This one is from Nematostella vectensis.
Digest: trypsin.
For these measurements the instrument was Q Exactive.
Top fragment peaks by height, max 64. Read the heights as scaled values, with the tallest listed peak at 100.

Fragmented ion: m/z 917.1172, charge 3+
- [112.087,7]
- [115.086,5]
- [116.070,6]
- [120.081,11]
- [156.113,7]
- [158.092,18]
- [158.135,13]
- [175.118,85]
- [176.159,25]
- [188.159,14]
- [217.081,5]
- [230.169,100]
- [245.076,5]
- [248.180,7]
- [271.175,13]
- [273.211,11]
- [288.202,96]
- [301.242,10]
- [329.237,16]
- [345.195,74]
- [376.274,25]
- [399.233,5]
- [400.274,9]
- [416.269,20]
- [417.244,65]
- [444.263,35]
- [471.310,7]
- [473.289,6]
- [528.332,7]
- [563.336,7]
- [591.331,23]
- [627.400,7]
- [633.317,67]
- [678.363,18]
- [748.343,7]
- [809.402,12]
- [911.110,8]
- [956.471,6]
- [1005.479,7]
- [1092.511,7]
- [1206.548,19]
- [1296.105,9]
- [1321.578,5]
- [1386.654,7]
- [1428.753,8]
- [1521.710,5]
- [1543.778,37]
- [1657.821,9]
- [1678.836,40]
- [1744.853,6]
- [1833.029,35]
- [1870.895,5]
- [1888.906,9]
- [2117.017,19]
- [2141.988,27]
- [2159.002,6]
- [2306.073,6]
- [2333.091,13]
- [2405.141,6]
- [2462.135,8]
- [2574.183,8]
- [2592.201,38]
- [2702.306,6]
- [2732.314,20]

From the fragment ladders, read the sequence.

A precursor at m/z 917.1172 with charge 3+ means a neutral mass of 2748.330 Da.

Beginning at water plus a proton (19.018), read the y ions from the C-terminus:
y1 175.118: +156.100 = R
y2 288.202: +113.084 = L/I
y3 417.244: +129.042 = E
y5 633.317: +216.073 = a gap that may be D + T, or E + S (this step gives no order)
y6 748.343: +115.026 = D
y ion 1005.479: +257.136 = a gap that may be A + W, or R + T (this step gives no order)
y ion 1092.511: +87.032 = S
y ion 1206.548: +114.037 = N
y ion 1321.578: +115.030 = D
y ion 1678.836: +357.258 = K(+229.16)
y ion 2159.002: +480.166 = unidentified residues
y ion 2306.073: +147.071 = F
y ion 2405.141: +99.068 = V
Spacing between the final y ion and MH+: 344.20 = D with the terminal +229.16

The b-ion series, read from the N-terminus, with a start of 1.007 (one proton):
b1 345.195: +344.188 = D with the terminal +229.16
b2 444.263: +99.068 = V
b3 591.331: +147.068 = F
b4 678.363: +87.032 = S
b5 809.402: +131.039 = M
b6 956.471: +147.069 = F
b8 1428.753: +472.282 = a gap that may be D + K(+229.16) (this step gives no order)
b9 1543.778: +115.025 = D
b10 1657.821: +114.043 = N
b11 1744.853: +87.032 = S
b13 1888.906: +144.053 = a gap that may be G + S (this step gives no order)
b15 2117.017: +228.111 = a gap that may be D + L/I, or E + V, or M + P (this step gives no order)
b17 2333.091: +216.074 = a gap that may be D + T, or E + S (this step gives no order)
b18 2462.135: +129.044 = E
From the final b ion to the full peptide (MH+, water subtracted): 269.19 = a gap that may be L/I + R (this step gives no order)

b 956.471 plus y 1678.836 differs from the neutral mass plus two protons by 115.04 = D
b 1888.906 plus y 748.343 differs from the neutral mass plus two protons by 113.10 = L/I

From these steps alone: (tmt)-DVFSMFDK(tmt)DNS<gap 144.053>LD<gap 216.074>ELR. L = Leu or Ile.

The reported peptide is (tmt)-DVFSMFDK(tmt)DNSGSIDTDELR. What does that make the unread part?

144.053 Da is GS, whose residues add up to 144.053.
216.074 Da is TD, whose residues add up to 216.075.
The whole peptide comes to 2748.332 Da, against 2748.330 measured.

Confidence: high
Fragment matches: 112.09: R-NH3 immonium | 120.08: F immonium | 158.09: y1-NH3 | 175.12: y1 | 217.08: internal DT | 230.17: intact tag | 245.08: internal DE | 271.18: y2-NH3 | 288.20: y2 | 345.20: b1 | 399.23: y3-H2O | 416.27: a2 | 417.24: y3 | 444.26: b2 | 473.29: internal DK(tmt) | 563.34: a3 | 591.33: b3 | 633.32: y5 | 678.36: b4 | 748.34: y6 | 809.40: b5 | 911.11: precursor-H2O+++ | 956.47: b6 | 1005.48: y9 | 1092.51: y10 | 1206.55: y11 | 1321.58: y12 | 1428.75: b8 | 1543.78: b9 | 1657.82: b10 | 1678.84: y13 | 1744.85: b11 | 1870.90: b13-H2O | 1888.91: b13 | 2117.02: b15 | 2141.99: y17-NH3 | 2159.00: y17 | 2306.07: y18 | 2333.09: b17 | 2405.14: y19 | 2462.14: b18